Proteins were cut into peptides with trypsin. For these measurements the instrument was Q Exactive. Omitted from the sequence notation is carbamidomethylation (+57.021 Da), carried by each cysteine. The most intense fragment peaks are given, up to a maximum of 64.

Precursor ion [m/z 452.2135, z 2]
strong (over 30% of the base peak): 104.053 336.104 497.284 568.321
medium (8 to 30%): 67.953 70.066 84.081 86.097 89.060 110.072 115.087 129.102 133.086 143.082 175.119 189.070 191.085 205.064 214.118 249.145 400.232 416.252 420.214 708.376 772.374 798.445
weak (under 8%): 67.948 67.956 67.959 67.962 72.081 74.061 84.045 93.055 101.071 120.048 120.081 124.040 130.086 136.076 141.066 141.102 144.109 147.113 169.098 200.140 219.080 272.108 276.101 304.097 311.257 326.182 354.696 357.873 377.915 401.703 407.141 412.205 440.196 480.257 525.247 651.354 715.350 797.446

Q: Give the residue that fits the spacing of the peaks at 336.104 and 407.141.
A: Spacing 71.037 -> alanine (A), residue mass 71.037.

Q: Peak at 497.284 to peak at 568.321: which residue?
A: Observed 71.037, residue mass 71.037, matched to alanine (A).

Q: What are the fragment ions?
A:
175.119: y1 +R
400.232: y3 +PQ
497.284: y4 +P
249.145: y4^2
568.321: y5 +A
715.350: y6 +M(ox)
772.374: y7 +G
189.070: b2 +MG
336.104: b3 +M(ox)
407.141: b4 +A
480.257: y4-NH3
651.354: y6-CH4SO
708.376: y7-CH4SO
272.108: b3-CH4SO
440.196: b5-CH4SO
420.214: precursor-CH4SO^2
141.102: internal AP-CO
169.098: internal AP
191.085: internal M(ox)A-CO
205.064: internal GM(ox)
219.080: internal M(ox)A
276.101: internal GM(ox)A
70.066: imm P
84.045: imm Q-NH3
101.071: imm Q
104.053: imm M

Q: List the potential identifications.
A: MGM(ox)APPQR (98%)

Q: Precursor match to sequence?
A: From the calculated m/z, 452.2124, an error of +2.4 ppm follows.

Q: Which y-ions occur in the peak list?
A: y1, y3, y4, y5, y6 and y7.

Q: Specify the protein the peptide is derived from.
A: Factor interacting with poly(A) polymerase 1 (Fip1, Q9VN31), residues 495 to 502.